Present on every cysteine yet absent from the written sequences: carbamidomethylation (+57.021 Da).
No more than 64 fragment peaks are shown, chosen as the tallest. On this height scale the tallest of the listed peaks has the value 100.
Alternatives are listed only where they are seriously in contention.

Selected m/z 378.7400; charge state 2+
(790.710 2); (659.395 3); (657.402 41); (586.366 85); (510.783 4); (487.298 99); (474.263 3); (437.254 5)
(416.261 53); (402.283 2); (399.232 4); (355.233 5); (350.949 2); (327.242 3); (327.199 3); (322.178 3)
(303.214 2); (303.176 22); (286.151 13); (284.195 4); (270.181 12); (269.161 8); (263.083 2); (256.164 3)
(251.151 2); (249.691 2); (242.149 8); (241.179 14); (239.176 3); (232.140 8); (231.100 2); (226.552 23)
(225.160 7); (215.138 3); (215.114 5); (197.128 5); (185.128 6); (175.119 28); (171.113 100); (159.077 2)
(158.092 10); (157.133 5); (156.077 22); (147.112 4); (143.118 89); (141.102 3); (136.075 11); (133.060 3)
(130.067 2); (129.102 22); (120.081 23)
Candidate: VAVALAGR
ID confidence: almost certain
Other candidates: none in contention
Calculated monoisotopic mass: 755.4654 Da | Intensity explained: 75% | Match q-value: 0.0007 | From protein: Actin-like ATPase involved in cell division (Ferpe_0455, H9UAQ1) | Protein positions: 73-80 | Protein's organism: Fervidobacterium pennivorans | Observed mass: 755.465 Da | Residues whose order the peaks leave open: none
Peak assignments:
- a2, 143.12
- int. AL-CO, 157.13
- y1-NH3, 158.09
- b2, 171.11
- y1, 175.12
- int. AL, 185.13
- y2-NH3, 215.11
- y2, 232.14
- int. AVA, 242.15
- int. ALA, 256.16
- b3, 270.18
- int. VAL, 284.20
- y3-NH3, 286.15
- y3, 303.18
- int. AVAL, 355.23
- y4-NH3, 399.23
- y4, 416.26
- y5, 487.30
- y6, 586.37
- y7, 657.40

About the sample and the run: The sample under study is from Fervidobacterium pennivorans DSM 9078. Recorded for this sample: strain: DSM 9078; genome: CP003260. Peptides were produced with trypsin as the protease. Spectra were acquired on Orbitrap Exploris 480.